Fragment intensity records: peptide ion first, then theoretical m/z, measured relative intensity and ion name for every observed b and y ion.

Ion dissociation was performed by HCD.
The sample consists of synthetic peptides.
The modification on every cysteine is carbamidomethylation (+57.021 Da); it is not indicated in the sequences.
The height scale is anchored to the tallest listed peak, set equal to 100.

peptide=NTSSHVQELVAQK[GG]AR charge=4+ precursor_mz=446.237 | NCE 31
175.1190 19 y1
216.0979 15 b2
244.6506 4 y3(2+)
246.1561 46 y2
308.6799 12 y4(2+)
344.1985 16 y5(2+)
393.7327 5 y6(2+)
488.2939 72 y3
498.7409 6 b9(2+)
616.3525 79 y4
687.3896 100 y5
786.4581 23 y6
883.3904 20 b8
996.4745 9 b9

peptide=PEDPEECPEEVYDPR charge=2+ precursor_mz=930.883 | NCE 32
175.1190 7 y1
227.1026 10 b2
272.1717 100 y2
342.1296 20 b3
568.2249 3 b5
649.3304 2 y5
697.2675 4 b6
760.3221 2 y12(2+)
778.3730 2 y6
857.2982 6 b7
907.4156 2 y7
1004.4683 13 y8
1164.4990 7 y9
1293.5416 3 y10
1519.6370 6 y12

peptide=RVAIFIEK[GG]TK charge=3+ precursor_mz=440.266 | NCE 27
147.1128 2 y1
248.1605 10 y2
294.1868 2 b5(2+)
310.1741 1 y4(2+)
327.2139 16 b3
366.7162 8 y5(2+)
440.2980 83 b4
490.2984 31 y3
587.3664 100 b5
619.3409 76 y4
700.4504 12 b6
732.4250 31 y5
829.4930 2 b7
879.4935 5 y6

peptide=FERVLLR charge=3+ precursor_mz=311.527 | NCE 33
175.1190 94 y1
288.2030 42 y2
328.7319 37 y5(2+)
393.2532 100 y6(2+)
401.2871 41 y3
433.2194 16 b3
500.3555 47 y4

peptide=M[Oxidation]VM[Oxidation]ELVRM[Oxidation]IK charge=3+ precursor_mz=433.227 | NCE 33
147.1128 100 y1
247.1111 16 b2
260.1969 18 y2
282.1703 8 y4(2+)
331.7045 19 y5(2+)
388.2466 38 y6(2+)
394.1465 7 b3
407.2323 15 y3
446.2250 9 b7(2+)
452.7679 54 y7(2+)
526.2856 62 y8(2+)
563.3334 20 y4
575.8198 16 y9(2+)
662.4018 22 y5
775.4858 23 y6
904.5284 24 y7

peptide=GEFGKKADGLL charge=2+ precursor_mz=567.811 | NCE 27
132.1019 19 y1
187.0713 42 b2
245.1860 10 y2
302.2074 4 y3
334.1397 8 b3
391.1612 4 b4
401.2451 2 y8(2+)
417.2112 6 b8(2+)
474.7793 100 y9(2+)
488.2715 50 y5
502.2640 29 b10(2+)
519.2562 2 b5
539.3006 7 y10(2+)
616.3665 11 y6
647.3511 7 b6
718.3882 8 b7
744.4614 7 y7
801.4828 36 y8
833.4152 17 b8
890.4366 11 b9
948.5513 23 y9
1003.5208 14 b10

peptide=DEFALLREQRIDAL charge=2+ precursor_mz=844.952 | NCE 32
245.0768 4 b2
392.1452 3 b3
463.1823 3 b4
629.8306 2 b10(2+)
686.3726 2 b11(2+)
715.4097 3 y6
722.9172 4 y12(2+)
743.8860 14 b12(2+)
787.4385 8 y13(2+)
845.4516 100 b7
974.4942 1 b8

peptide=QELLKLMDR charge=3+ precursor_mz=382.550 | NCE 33
175.1190 53 y1
258.1085 4 b2
267.6389 2 y4(2+)
290.1459 20 y2
331.6863 20 y5(2+)
371.1925 3 b3
388.2284 9 y6(2+)
421.1864 78 y3
444.7704 3 y7(2+)
534.2704 100 y4
662.3654 35 y5
775.4495 9 y6

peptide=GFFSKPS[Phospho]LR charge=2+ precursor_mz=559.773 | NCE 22
175.1190 13 y1
205.0972 24 b2
288.2030 52 y2
352.1656 27 b3
384.1942 12 y6(2+)
439.1976 36 b4
457.7284 100 y7(2+)
531.2626 11 y8(2+)
552.2542 82 y4
567.2925 30 b5
680.3491 18 y5
767.3811 59 y6
831.3437 11 b7
914.4495 31 y7
944.4277 6 b8

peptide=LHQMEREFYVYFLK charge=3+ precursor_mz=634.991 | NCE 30
147.1128 36 y1
251.1503 64 b2
260.1969 18 y2
379.2088 8 b3
407.2653 9 y3
462.7214 1 b7(2+)
536.2557 7 b8(2+)
570.3286 6 y4
617.7873 27 b9(2+)
632.8398 3 y9(2+)
667.3215 40 b10(2+)
669.3970 4 y5
697.3611 4 y10(2+)
748.8532 20 b11(2+)
762.8814 22 y11(2+)
822.3874 9 b12(2+)
826.9107 100 y12(2+)
832.4603 5 y6
895.4402 13 y13(2+)
1234.5674 1 b9
1333.6357 4 b10
1496.6991 2 b11

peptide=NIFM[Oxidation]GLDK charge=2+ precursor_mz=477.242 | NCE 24
147.1128 1 y1
228.1343 23 b2
262.1397 2 y2
363.6782 3 y6(2+)
375.2027 2 b3
420.2202 6 y7(2+)
432.2453 4 y4
579.2807 8 y5
726.3491 100 y6
839.4332 2 y7